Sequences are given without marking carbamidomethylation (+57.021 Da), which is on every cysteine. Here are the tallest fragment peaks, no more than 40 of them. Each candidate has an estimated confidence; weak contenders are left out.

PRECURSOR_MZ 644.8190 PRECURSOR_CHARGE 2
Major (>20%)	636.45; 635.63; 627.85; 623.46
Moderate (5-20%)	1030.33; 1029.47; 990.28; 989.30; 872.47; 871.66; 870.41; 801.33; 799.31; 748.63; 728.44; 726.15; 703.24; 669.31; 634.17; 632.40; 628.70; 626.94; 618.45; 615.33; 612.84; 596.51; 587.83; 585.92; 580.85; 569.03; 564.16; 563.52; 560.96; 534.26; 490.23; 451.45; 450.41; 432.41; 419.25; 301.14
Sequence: AVAESGAAAAAPM[+15.9949]R
Assignment confidence: highly likely, 90%
Mods: oxidation on M13 | Calculated mass: 1287.6241 Da | Mass error: -0.5 ppm | Cleavages seen: 5 of 13 | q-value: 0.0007 | Species: Chlamydomonas reinhardtii
Peak assignments: 419.25 y3, 490.23 y4, 615.33 y6-NH3, 632.40 y6, 635.63 parent-H2O^2, 703.24 y7, 728.44 b9, 799.31 b10, 870.41 b11, 1029.47 y11-H2O, 1030.33 y11-NH3

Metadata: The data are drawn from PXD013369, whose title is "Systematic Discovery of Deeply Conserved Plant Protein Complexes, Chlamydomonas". In terms of species, the sample is from Chlamydomonas reinhardtii. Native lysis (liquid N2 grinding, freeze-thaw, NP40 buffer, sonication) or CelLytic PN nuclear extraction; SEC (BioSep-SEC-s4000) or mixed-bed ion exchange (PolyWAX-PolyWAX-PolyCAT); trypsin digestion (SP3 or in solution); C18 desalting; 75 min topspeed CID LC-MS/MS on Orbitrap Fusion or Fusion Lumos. Recorded for this sample: run type: fraction series; strain: UTEX 2337 (cell wall-less); material: whole cells; extract: nuclear extract (CelLytic PN kit); method: size exclusion fractionation (BioSep-SEC-s4000), Orbitrap Fusion; fraction: 14. Digestion enzyme: trypsin. The fragment scans are low resolution (about ±0.5 m/z).